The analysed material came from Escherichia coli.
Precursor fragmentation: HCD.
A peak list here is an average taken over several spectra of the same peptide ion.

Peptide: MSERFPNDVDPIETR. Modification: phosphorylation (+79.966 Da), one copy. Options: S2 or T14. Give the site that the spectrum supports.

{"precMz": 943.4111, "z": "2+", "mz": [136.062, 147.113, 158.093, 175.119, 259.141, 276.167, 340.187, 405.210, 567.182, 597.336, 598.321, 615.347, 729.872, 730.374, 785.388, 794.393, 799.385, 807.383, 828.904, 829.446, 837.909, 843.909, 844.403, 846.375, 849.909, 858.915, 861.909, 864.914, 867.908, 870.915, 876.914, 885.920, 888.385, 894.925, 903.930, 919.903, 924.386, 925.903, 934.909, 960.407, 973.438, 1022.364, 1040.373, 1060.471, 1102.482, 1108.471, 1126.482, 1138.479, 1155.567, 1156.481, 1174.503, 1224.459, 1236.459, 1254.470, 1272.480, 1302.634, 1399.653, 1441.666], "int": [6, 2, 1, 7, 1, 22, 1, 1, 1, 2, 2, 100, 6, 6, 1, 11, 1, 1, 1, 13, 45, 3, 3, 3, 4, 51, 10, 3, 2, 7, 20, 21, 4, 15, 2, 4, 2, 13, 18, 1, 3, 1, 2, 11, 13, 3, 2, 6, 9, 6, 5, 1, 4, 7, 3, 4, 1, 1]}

S2, not T14, is consistent with y2 at 276.167, y5 at 615.347 and y7 at 829.446. The modification is assigned to S2: MS[Phospho]ERFPNDVDPIETR.

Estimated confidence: 99%
Ions assigned: 615.347 (y5) | 276.167 (y2) | 934.909 (p-NH3++) | 829.446 (y7) | 794.393 (y13++) | 1155.567 (y10) | 175.119 (y1) | 730.374 (y6) | 729.872 (y12++) | 1302.634 (y11) | 598.321 (y5-NH3) | 597.336 (y5-H2O) | 828.904 (y14-H3PO4++) | 259.141 (y2-NH3) | 405.210 (y3) | 158.093 (y1-NH3) | 785.388 (y13-H2O++) | 340.187 (int(PIE))